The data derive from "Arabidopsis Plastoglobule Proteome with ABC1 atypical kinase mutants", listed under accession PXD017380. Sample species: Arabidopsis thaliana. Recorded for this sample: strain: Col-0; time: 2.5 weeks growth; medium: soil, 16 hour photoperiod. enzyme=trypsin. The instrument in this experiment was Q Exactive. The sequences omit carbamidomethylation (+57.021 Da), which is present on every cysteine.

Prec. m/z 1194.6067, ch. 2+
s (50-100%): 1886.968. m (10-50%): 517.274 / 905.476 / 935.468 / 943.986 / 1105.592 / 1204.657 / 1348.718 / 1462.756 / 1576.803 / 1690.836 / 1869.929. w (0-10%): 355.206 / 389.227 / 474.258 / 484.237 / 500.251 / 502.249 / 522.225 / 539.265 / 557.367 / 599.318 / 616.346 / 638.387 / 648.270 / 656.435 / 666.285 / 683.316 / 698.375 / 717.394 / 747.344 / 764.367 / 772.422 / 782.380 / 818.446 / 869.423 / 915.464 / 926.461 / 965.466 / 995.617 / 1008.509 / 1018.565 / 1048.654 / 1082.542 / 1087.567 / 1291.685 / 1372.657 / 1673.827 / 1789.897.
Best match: ATSLEPVNNNGSVSLSTTVQNQK 99%
Modified residues: none | Elemental formula: C98H166N30O39 | Monoisotopic mass: 2387.1928 Da | Bonds covered: 16 of 22 | Protein: Phytyl ester synthase 1, chloroplastic (PES1, Q9ZVN2) | Protein's organism: Arabidopsis thaliana
Peak labels:
517.274 → y_4
616.346 → y_5
717.394 → y_6
818.446 → y_7
905.476 → y_8
1018.565 → y_9
1105.592 → y_10
1204.657 → y_11
1291.685 → y_12
1348.718 → y_13
1462.756 → y_14
1576.803 → y_15
1690.836 → y_16
1789.897 → y_17
1886.968 → y_18
943.986 → y_18²⁺
1008.509 → y_19²⁺
502.249 → b_5
698.375 → b_7
926.461 → b_9
500.251 → y_4-NH3
599.318 → y_5-NH3
1087.567 → y_10-H2O
1673.827 → y_16-NH3
1869.929 → y_18-NH3
935.468 → y_18-NH3²⁺
484.237 → b_5-H2O
474.258 → a_5